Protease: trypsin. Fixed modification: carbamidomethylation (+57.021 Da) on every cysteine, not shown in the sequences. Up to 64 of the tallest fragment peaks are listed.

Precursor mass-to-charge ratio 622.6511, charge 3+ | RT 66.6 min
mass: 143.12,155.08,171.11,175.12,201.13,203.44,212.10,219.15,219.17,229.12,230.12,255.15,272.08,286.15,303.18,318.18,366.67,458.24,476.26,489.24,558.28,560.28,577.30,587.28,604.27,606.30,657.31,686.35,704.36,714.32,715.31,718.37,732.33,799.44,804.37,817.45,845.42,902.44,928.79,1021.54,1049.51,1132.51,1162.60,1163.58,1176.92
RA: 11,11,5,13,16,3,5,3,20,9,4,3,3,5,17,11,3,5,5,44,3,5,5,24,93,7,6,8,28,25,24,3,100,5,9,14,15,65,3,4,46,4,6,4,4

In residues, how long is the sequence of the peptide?
It has 17 residues.

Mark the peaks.
143.12	internal-GI-CO
171.11	internal-GI
175.12	y1
201.13	a2
212.10	internal-GTA-H2O
229.12	b2
230.12	internal-GTA
286.15	y2-NH3
303.18	y2
318.18	internal-AFV
366.67	y6 2+
489.24	y4
587.28	b6-H2O
604.27	y5
686.35	b7-H2O
704.36	b7
714.32	y6-H2O
715.31	y6-NH3
732.33	y6
799.44	b8-H2O
817.45	b8
845.42	y7
902.44	y8
1021.54	b10
1049.51	y9
1162.60	y10

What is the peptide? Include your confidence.
VEGTAFVIFGIQDGEQR
Confidence: 0.99
Not ruled out: none in contention

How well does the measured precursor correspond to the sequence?
The deviation from the calculated m/z of 622.6513 is -0.2 ppm.

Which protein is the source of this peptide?
Complement C3 (C3, P01024), residues 265 to 281.

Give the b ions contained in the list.
b2, b7, b8 and b10.